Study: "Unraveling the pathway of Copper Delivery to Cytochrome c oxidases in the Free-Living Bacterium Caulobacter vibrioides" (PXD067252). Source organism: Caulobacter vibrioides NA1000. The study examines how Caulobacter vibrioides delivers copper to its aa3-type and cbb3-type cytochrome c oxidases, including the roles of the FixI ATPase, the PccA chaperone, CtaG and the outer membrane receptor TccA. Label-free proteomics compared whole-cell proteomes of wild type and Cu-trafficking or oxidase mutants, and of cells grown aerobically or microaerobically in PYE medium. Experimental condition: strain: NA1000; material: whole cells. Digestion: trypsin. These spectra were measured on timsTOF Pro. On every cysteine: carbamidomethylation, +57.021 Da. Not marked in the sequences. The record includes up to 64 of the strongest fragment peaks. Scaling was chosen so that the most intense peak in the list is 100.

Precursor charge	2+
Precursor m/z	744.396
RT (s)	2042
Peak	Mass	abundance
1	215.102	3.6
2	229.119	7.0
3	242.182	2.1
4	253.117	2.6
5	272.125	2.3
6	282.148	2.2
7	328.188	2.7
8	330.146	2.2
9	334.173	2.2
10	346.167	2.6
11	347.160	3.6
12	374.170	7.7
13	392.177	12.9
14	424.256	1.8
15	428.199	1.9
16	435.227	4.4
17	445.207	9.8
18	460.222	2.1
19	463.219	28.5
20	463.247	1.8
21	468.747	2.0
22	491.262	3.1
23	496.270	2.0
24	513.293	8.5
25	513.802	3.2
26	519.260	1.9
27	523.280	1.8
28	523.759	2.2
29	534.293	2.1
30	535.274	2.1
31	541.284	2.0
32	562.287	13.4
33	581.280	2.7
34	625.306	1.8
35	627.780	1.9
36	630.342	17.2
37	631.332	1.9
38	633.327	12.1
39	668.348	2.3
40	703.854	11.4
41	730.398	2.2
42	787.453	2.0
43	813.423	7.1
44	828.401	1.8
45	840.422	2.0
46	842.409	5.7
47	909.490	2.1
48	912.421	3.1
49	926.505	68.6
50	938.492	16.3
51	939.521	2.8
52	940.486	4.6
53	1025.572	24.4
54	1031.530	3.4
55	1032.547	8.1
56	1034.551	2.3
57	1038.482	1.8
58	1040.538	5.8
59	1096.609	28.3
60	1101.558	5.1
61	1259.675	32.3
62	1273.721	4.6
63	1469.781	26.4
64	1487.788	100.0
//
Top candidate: EVYAVLT[Dehydrated]PAASAASR
Confidence: good, 85%
Next best: anything else (speculative, 15%)
Formula: C66H106N18O21
Theoretical neutral mass: 1486.7780 Da
Bonds covered: 9 of 14
From protein: Argininosuccinate lyase (argH, Q9A683)
Position in protein: 418-432
Precursor neutral mass: 1486.777 Da
Fragment assignments: 229.119 (b2), 374.170 (b3-H2O), 392.177 (b3), 435.227 (a4), 445.207 (b4-H2O), 463.219 (b4), 491.262 (y5), 513.293 (y11²⁺), 534.293 (a5), 562.287 (b5), 630.342 (y13²⁺), 633.327 (y7), 730.398 (y8), 813.423 (y9), 909.490 (y10-NH3), 926.505 (b9), 1025.572 (y11), 1096.609 (y12), 1259.675 (y13), 1487.788 (precursor)